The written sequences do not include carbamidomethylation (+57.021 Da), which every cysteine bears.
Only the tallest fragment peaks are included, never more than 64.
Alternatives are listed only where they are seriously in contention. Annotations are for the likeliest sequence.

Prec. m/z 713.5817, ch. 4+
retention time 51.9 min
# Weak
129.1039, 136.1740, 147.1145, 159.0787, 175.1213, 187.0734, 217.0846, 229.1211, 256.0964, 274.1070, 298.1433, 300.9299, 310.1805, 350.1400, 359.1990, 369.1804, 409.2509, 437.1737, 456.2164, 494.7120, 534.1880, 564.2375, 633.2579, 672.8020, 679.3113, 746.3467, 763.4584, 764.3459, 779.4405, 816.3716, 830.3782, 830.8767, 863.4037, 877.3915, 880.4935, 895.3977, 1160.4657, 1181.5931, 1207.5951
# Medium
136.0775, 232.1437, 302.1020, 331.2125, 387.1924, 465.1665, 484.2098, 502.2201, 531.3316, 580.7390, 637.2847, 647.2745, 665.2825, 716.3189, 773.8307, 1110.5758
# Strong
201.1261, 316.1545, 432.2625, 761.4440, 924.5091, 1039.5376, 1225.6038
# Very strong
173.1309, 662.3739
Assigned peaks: Y immonium = 136.08; y1 = 175.12; y9^2+ = 494.71; y11^2+ = 580.74; y12^2+ = 637.28; y13^2+ = 672.80; y6 = 679.31; y14^2+ = 716.32; y15^2+ = 773.83; y7 = 816.37; y16^2+ = 830.38; y16^2+ 13C = 830.88; b7 = 863.40; y11 = 1160.47
Ranking:
1. VNENKDYLSELDSAIGDGDHGMNMAR 90%
Mods: none | Chemical formula: C116H183N35O45S2 | Calculated monoisotopic mass: 2850.2549 Da | Backbone bonds with an ion: 11 of 25 | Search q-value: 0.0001 | From protein: phosphoenolpyruvate--glycerone phosphotransferase (dhaL, A0AAW9K7H3) | Protein positions: 17-42 | Observed mass: 2850.298 Da
Likely also present: SIDADYVMVTVGR/2 at m/z 713.37, with b2 = 201.13; y2 = 232.14; b3 = 316.15; y3 = 331.21; b4 = 387.19; y4 = 432.26; b5 = 502.22; y5 = 531.33; y6 = 662.37; b6 = 665.28; y7 = 761.44; b8 = 895.40; y8 = 924.51; y9 = 1039.54; y10 = 1110.58; y11 = 1225.60

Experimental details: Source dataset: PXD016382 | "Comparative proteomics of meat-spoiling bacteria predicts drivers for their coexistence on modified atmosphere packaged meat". Conditions of this sample: material: bacterial cells; medium: meat simulation medium; time: exponential growth phase. Proteolysis: trypsin. The mass spectrometer used was Q Exactive HF-X, with HCD as the fragmentation method.